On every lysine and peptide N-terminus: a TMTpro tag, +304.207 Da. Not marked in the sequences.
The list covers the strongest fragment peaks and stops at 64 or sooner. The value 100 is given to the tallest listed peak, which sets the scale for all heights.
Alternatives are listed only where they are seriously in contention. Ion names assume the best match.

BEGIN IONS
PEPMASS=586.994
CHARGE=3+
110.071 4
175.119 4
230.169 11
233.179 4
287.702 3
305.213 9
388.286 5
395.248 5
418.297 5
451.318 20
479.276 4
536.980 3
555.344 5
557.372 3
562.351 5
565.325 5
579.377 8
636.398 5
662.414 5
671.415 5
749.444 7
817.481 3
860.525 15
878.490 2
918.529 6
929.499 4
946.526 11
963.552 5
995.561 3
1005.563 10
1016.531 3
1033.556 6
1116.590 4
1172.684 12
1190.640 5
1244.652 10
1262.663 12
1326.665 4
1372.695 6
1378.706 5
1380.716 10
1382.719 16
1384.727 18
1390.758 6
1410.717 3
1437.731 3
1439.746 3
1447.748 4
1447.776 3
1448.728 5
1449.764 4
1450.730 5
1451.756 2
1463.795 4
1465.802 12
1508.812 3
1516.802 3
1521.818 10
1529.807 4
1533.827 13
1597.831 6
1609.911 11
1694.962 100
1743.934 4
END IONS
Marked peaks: {"451.32": "y1", "946.53": "b5", "1244.65": "b8-CH4SO", "1005.56": "a6", "305.21": "cleaved tag", "579.38": "y2", "749.44": "y4-CH4SO", "1033.56": "b6", "918.53": "a5", "562.35": "y2-NH3", "671.42": "b3-NH3", "418.30": "b1", "662.41": "y3-CH4SO", "1116.59": "b7-CH4SO", "929.50": "b5-NH3", "1016.53": "b6-NH3", "817.48": "b4", "557.37": "b2-NH3", "287.70": "b2 2+", "878.49": "y5-CH4SO"}
Hits:
* LRNEESM[+15.9949]QK (prob. 0.99)
Modified residues: oxidation on M7
Cleavage: one end was not made by the enzyme
Residues whose order the peaks leave open: N3-E4

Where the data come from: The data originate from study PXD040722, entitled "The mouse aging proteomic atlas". Organism of origin: Mus musculus. Conditions of this sample: strain: C57BL/6J; genotype: wild type; mixed in run: ages 6, 15, 24 and 30 months. Digestion: trypsin. What were the spectra measured on? Orbitrap Fusion Lumos.